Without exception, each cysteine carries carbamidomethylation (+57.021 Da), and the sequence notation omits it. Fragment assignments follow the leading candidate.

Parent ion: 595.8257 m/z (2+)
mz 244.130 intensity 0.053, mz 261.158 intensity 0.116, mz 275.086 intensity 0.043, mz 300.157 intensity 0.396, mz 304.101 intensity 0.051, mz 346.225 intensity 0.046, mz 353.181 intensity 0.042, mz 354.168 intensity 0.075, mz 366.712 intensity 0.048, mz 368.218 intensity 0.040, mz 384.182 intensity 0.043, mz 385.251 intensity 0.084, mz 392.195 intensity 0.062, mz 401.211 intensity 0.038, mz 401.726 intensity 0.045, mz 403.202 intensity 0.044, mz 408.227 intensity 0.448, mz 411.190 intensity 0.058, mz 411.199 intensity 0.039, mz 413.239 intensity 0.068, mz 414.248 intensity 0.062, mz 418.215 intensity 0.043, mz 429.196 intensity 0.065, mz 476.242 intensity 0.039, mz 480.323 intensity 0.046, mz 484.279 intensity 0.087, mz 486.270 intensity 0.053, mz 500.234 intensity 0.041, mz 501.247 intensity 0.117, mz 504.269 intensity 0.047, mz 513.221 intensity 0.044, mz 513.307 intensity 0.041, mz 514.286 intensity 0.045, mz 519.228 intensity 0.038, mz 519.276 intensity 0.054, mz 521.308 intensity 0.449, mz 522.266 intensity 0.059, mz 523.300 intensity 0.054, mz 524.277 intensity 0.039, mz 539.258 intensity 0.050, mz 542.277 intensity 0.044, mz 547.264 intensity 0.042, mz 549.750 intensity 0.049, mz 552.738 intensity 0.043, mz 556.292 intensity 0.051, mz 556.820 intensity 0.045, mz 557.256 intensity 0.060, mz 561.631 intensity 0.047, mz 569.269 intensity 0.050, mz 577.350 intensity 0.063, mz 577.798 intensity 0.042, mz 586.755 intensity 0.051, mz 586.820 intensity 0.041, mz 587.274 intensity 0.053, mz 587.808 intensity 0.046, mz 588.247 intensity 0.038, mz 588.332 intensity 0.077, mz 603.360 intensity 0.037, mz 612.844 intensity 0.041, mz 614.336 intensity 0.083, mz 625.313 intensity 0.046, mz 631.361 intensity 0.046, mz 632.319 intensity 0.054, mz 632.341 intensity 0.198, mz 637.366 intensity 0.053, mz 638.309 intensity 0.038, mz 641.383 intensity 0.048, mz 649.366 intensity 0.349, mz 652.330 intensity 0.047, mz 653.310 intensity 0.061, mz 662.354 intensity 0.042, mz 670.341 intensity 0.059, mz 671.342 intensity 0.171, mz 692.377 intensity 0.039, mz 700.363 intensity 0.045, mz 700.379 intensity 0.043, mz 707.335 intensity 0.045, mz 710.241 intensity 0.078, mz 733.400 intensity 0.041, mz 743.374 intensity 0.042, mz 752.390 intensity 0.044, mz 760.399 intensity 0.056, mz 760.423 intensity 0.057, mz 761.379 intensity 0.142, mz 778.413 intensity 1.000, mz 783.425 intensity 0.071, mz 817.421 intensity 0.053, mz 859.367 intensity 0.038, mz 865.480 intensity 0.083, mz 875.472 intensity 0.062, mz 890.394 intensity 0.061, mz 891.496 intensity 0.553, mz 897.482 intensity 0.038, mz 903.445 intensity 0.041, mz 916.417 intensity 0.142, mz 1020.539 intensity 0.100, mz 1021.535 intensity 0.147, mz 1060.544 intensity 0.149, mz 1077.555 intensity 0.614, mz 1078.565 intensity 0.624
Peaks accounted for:
m/z 261.158: y2 +NK
m/z 408.227: y3 +F
m/z 521.308: y4 +L
m/z 649.366: y5 +Q
m/z 778.413: y6 +E
m/z 891.496: y7 +I
m/z 1020.539: y8 +E
m/z 1077.555: y9 +G
m/z 300.157: b3 +LGE
m/z 413.239: b4 +I
m/z 542.277: b5 +E
m/z 670.341: b6 +Q
m/z 783.425: b7 +L
m/z 244.130: y2-NH3
m/z 632.341: y5-NH3
m/z 760.399: y6-H2O
m/z 761.379: y6-NH3
m/z 1060.544: y9-NH3
m/z 524.277: b5-H2O
m/z 652.330: b6-H2O
m/z 653.310: b6-NH3
m/z 514.286: a5
m/z 586.820: precursor-H2O(2+)
m/z 429.196: int GEIE
m/z 484.279: int IEQL
m/z 500.234: int EIEQ
m/z 1078.565: y9 isotope
Shortlist: {"LGEIEQLFNK": 0.99}
Modifications: none; Formula: C54H87N13O17; Precursor mass error: +2.1 ppm; Residues the ladder does not order: N9-K10

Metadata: Sample: Adineta vaga. Sample conditions: material: whole animal soluble protein extract. The proteins underwent trypsin digestion. Instrument | timsTOF Pro.